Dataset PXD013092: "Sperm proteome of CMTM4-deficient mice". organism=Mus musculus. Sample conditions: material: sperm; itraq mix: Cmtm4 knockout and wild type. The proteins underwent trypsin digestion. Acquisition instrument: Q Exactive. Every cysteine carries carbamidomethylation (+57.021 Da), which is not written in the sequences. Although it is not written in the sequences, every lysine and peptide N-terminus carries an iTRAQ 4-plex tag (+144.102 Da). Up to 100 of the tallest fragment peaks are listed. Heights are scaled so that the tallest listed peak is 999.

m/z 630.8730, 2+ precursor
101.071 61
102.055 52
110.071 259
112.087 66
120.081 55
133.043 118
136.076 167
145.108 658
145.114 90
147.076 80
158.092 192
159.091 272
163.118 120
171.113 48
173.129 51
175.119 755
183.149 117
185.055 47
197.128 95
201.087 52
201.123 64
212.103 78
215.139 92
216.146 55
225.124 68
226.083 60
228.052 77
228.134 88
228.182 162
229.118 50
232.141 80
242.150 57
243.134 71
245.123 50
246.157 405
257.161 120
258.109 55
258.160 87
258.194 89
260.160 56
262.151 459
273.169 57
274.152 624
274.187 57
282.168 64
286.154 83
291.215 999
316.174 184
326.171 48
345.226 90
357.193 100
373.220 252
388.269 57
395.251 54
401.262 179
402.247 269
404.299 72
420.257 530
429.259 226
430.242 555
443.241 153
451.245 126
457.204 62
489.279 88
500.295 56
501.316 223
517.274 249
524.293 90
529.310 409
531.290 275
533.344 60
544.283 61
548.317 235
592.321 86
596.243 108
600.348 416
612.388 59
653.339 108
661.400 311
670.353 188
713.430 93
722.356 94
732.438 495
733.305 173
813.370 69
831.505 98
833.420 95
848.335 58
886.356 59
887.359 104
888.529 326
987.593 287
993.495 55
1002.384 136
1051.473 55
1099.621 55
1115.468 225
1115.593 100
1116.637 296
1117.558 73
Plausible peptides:
#1 EVGVALQEK - very high
Mods: only the fixed ones
Monoisotopic mass: 1259.7329 Da
Explained intensity: 48%
Backbone bonds with an ion: 8 of 8
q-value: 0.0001
Source protein: Aldo-keto reductase family 1 member B1 (Akr1b1, P45376)
Position in protein: 54-62
Stretches of unproven order: none
Fragment matches: 291.22 is y1, 420.26 is y2, 548.32 is y3, 661.40 is y4, 732.44 is y5, 831.51 is y6, 888.53 is y7, 987.59 is y8, 274.15 is b1, 373.22 is b2, 430.24 is b3, 529.31 is b4, 600.35 is b5, 713.43 is b6, 274.19 is y1-NH3, 531.29 is y3-NH3, 246.16 is a1, 345.23 is a2, 402.25 is a3, 501.32 is a4, 171.11 is int. VA, 228.13 is int. GVA, 242.15 is int. LQ, 258.11 is int. QE, 101.07 is immonium Q, 102.06 is immonium E, 145.11 is intact tag